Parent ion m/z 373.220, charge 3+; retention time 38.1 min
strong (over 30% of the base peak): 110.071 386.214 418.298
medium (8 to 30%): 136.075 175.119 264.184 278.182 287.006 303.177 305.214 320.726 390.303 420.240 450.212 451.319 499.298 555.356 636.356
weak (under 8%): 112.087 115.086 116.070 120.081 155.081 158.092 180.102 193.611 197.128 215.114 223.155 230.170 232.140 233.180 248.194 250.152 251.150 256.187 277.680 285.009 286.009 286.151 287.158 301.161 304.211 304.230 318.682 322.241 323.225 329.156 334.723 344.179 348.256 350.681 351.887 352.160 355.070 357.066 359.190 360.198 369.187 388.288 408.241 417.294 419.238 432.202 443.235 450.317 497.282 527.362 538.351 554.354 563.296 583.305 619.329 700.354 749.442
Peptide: [+304.2071]-LHIM[+15.9949]AGR
Certainty: good
Other candidates: [+304.2071]-IHLM[+15.9949]AGR, speculative
PTMs: a TMTpro tag on the N-terminus and oxidation on M4
Formula: C42[13C]7H85N13[15N]2O12S
Calculated monoisotopic mass: 1116.6398 Da
Share of listed intensity explained: 74%
Observed mass: 1116.638 Da
Order not shown by the fragments: none
Annotated peaks under the best match: H immonium = 110.071, b1 = 418.298, y4-CH4SO = 386.214, y5-CH4SO = 499.298, b2 = 555.356, b2 2+ = 278.182, a1 = 390.303, cleaved tag = 305.214, y3 = 303.177, y6-CH4SO = 636.356, y4 = 450.212, y1 = 175.119, y6-CH4SO 2+ = 318.682, a2 = 527.362, int HI-CO = 223.155, y1-NH3 = 158.092, y5 = 563.296, prec-CH4SO 3+ = 351.887, y2-NH3 = 215.114, int HI = 251.150, y6 = 700.354, y6 2+ = 350.681, y2 = 232.140, R-NH3 immonium = 112.087, y3-NH3 = 286.151, y4-H2O = 432.202, b4 2+ = 408.241, b3 2+ = 334.723

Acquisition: Sample from Homo sapiens. The protein sample was treated with trypsin for digestion. Mass spectrometer Orbitrap Exploris 480, fragmentation HCD.